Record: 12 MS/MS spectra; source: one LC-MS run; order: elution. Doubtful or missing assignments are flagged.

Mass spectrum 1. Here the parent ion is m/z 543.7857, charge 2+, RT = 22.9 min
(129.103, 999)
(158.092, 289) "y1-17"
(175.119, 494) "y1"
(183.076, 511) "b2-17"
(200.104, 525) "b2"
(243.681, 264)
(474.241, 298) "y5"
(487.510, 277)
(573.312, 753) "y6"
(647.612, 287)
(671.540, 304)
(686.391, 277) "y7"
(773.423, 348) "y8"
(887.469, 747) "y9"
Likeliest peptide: AQNSIVQGGGR 0.99
Chemical formula: C43H75N17O16 | Calculated monoisotopic mass: 1085.5578 Da | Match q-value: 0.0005 | Neutral mass: 1085.557 Da | Termini: one end was not made by the enzyme

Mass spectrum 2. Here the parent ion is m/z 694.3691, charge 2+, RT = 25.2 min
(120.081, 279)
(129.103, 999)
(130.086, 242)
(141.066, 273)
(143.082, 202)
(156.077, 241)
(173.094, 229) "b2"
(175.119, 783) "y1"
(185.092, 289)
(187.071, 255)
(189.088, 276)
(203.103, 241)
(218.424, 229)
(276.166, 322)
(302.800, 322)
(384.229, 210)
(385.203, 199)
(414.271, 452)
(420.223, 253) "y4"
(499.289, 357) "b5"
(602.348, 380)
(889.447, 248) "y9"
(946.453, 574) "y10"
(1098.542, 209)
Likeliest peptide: TALRGPATAESSAR 0.90
Chemical formula: C56H98N20O21 | Calculated monoisotopic mass: 1386.7215 Da | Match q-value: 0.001 | Neutral mass: 1386.724 Da | Termini: one end was not made by the enzyme

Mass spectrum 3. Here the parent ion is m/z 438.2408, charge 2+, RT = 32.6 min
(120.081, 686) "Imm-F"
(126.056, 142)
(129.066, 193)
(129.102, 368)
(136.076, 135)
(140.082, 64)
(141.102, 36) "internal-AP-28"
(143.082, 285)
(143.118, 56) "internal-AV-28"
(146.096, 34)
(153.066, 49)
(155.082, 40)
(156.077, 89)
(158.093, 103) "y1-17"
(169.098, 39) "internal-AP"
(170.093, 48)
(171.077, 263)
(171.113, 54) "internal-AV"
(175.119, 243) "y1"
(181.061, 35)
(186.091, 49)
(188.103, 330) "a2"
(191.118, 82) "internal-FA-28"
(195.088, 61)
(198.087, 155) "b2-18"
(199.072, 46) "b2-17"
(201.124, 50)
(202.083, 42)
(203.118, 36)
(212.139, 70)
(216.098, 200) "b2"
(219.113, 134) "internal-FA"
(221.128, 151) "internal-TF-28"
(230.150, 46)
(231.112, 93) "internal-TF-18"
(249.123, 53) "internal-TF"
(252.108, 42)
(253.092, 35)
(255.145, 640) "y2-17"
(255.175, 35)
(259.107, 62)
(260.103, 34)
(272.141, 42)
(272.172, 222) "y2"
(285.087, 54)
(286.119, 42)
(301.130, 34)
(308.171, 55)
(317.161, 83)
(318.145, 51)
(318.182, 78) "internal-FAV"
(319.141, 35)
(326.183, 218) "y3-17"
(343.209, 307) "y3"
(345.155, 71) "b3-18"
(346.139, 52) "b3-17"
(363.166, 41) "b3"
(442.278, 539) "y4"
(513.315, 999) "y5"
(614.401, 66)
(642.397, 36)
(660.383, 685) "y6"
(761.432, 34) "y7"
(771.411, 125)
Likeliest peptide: NTFAVAPR 0.99
Chemical formula: C39H62N12O11 | Calculated monoisotopic mass: 874.4661 Da | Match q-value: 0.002 | Neutral mass: 874.467 Da | Termini: one end was not made by the enzyme

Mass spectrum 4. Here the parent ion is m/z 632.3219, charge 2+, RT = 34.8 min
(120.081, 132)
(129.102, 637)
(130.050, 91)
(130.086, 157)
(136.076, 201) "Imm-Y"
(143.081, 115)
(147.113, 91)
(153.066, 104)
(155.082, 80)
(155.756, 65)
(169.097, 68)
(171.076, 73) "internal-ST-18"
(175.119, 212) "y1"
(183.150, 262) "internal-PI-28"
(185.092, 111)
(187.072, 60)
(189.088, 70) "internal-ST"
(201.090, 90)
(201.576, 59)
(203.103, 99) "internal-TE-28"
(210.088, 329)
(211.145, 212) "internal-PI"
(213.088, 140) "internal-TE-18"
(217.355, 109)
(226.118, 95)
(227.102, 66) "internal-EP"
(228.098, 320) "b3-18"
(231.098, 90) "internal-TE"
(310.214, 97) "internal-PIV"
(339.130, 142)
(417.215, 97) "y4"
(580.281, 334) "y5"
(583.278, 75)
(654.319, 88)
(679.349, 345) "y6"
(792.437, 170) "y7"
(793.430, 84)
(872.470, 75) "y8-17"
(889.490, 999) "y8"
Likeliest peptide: GSTEPIVYNGAR 0.99
Chemical formula: C54H86N16O19 | Calculated monoisotopic mass: 1262.6255 Da | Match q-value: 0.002 | Neutral mass: 1262.629 Da

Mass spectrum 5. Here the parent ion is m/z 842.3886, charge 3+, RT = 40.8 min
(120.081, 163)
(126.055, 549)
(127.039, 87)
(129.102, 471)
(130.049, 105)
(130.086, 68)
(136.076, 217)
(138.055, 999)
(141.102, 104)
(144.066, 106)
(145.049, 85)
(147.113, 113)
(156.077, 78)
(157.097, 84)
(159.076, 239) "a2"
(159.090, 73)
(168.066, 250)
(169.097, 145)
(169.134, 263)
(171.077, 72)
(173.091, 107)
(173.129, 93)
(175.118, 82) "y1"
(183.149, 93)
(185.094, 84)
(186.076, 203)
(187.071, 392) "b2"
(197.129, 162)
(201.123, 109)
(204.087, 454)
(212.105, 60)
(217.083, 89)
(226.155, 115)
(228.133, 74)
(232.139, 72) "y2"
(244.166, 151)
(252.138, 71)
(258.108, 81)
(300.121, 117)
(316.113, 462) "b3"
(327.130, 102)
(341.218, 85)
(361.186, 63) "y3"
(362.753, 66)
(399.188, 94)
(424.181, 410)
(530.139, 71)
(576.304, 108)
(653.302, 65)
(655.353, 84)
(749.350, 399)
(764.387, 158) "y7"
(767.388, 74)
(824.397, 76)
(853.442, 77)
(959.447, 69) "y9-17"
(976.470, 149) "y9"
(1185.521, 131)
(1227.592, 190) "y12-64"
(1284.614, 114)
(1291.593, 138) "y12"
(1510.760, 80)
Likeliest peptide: DAEVAPPNDPIDPM(ox)APDSSTKEGR 0.75; alternatively DAEVAPPNDPLDPM(ox)APDSSTKEGR 0.15
Neutral mass: 2524.144 Da

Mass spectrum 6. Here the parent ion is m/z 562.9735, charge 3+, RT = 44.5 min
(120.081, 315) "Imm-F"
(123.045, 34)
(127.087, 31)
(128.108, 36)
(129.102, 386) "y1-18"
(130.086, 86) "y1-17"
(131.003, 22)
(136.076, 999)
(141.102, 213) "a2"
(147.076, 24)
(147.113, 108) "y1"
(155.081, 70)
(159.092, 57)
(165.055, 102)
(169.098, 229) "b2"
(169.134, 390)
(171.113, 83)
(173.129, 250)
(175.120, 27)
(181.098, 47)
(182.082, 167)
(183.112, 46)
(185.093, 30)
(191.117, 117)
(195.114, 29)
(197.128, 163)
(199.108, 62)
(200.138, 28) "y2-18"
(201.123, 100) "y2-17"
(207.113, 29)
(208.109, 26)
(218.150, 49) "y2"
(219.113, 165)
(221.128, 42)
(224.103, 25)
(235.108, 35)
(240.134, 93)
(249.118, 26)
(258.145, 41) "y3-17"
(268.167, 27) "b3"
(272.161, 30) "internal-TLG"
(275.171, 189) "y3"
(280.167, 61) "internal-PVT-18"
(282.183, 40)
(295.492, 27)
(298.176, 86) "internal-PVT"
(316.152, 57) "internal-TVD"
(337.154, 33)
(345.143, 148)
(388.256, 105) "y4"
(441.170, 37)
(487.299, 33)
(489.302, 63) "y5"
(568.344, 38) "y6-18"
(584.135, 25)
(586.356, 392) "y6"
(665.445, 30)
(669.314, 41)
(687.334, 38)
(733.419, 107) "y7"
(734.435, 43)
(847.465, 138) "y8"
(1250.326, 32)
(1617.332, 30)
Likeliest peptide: APVTVDEKNFPTLGAK 0.99
Chemical formula: C76H123N19O24 | Calculated monoisotopic mass: 1685.8988 Da | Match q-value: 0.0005 | Neutral mass: 1685.899 Da | Termini: one end was not made by the enzyme

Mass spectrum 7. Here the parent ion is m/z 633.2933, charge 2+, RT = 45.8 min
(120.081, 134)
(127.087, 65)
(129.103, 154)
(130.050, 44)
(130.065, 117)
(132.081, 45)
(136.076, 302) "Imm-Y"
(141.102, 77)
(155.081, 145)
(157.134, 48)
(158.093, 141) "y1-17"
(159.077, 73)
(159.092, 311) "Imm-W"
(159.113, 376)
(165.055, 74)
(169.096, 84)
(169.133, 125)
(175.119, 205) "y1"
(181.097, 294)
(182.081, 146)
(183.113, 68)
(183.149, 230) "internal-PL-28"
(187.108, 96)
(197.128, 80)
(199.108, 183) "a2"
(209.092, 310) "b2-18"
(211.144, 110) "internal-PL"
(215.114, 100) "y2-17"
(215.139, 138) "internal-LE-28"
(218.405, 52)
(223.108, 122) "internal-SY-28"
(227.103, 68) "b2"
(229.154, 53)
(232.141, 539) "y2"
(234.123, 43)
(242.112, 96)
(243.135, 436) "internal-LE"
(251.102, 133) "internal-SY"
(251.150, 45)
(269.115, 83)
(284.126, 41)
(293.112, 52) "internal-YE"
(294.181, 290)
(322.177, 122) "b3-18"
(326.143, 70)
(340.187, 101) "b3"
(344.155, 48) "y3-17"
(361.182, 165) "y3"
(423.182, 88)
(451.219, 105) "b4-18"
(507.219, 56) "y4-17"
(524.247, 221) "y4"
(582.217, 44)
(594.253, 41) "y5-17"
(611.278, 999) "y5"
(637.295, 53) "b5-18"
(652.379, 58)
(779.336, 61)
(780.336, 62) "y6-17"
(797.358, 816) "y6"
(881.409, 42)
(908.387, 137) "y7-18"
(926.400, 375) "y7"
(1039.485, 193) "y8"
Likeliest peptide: EPLEWSYEGR 0.99
Chemical formula: C57H80N14O19 | Calculated monoisotopic mass: 1264.5724 Da | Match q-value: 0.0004 | Neutral mass: 1264.572 Da | Termini: one end was not made by the enzyme

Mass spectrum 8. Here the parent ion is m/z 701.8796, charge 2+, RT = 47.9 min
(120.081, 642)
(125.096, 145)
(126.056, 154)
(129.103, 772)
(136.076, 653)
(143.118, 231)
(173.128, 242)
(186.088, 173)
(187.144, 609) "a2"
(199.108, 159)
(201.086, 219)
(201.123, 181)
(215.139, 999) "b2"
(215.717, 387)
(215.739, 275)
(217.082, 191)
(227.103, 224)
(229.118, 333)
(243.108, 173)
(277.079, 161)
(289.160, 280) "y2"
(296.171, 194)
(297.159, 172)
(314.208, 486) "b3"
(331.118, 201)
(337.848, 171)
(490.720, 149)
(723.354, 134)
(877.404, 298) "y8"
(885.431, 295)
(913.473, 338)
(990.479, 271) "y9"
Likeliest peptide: TIVVIGTVTDDNR 0.75; alternatively anything else 0.25
Neutral mass: 1401.745 Da

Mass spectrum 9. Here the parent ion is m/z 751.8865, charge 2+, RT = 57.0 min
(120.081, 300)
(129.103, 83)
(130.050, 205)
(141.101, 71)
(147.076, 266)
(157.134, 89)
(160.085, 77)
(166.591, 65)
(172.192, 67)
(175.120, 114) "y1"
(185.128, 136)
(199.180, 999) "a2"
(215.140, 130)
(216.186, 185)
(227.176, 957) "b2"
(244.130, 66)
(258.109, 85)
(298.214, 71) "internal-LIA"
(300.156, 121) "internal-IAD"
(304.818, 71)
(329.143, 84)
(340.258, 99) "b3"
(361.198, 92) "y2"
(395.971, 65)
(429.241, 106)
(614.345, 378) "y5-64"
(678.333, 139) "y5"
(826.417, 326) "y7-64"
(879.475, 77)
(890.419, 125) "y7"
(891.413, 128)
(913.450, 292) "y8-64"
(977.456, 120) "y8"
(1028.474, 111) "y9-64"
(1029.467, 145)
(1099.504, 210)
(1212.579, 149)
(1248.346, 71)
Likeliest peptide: LLIADSPDGM(ox)IWR 0.99
Chemical formula: C67H107N17O20S | Calculated monoisotopic mass: 1501.7599 Da | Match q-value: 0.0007 | Neutral mass: 1501.758 Da | Termini: one end was not made by the enzyme

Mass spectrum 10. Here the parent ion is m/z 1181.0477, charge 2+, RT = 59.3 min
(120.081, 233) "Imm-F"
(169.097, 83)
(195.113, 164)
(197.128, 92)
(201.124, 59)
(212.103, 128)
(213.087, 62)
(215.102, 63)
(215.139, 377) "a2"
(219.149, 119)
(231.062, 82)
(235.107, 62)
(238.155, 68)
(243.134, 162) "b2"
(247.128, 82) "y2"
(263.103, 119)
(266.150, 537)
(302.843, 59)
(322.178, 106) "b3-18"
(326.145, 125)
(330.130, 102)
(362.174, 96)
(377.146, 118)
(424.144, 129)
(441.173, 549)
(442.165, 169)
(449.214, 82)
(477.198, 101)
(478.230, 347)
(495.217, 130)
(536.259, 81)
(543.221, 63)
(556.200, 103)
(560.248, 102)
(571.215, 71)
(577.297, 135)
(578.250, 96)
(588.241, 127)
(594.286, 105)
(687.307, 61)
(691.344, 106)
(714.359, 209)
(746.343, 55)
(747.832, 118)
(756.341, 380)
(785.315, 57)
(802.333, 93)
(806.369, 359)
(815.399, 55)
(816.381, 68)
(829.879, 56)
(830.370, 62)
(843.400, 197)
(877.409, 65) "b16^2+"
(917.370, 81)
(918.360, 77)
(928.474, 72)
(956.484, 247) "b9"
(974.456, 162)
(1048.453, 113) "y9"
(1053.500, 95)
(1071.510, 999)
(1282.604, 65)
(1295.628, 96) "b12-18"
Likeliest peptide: ELPPAPDVHELDPNNDFVDDL 0.75; alternatively anything else 0.25
Neutral mass: 2360.081 Da

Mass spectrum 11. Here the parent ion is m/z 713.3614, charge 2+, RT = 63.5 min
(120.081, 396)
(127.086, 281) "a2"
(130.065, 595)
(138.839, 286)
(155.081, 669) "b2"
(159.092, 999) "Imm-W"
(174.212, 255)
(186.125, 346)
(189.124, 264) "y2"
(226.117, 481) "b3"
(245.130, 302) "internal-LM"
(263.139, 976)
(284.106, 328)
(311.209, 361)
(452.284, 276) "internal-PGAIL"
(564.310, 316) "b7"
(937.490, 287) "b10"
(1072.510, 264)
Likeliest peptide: GPAPGAILMEWNVA 0.80; alternatively anything else 0.20
Neutral mass: 1424.708 Da

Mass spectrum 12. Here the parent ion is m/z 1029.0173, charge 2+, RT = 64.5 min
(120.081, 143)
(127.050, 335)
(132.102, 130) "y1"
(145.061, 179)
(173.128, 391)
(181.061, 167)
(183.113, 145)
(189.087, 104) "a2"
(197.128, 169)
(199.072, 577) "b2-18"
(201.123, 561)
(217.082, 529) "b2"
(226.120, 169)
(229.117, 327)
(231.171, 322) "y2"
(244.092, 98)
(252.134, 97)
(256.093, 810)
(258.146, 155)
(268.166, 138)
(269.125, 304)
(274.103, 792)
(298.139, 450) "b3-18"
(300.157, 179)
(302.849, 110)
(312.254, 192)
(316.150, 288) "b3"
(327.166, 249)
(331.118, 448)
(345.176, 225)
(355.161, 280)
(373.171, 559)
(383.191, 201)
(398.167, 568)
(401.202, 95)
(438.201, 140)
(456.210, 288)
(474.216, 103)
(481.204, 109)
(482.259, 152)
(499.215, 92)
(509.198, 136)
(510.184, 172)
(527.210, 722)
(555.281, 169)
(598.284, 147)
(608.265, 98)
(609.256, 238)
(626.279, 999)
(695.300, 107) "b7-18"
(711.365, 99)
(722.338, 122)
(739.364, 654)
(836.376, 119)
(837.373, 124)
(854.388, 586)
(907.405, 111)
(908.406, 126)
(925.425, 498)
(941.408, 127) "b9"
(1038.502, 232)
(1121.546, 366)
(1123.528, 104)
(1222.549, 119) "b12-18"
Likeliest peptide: ESVPGNEEVIDAITVGSEVL 0.75; alternatively anything else 0.25
Neutral mass: 2056.020 Da

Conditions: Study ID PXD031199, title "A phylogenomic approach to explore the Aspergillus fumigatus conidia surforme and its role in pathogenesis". Experimental condition: material: conidial surface peptides (trypsin shaving); medium: potato dextrose agar. Proteolysis: trypsin. Instrument used: Q Exactive HF.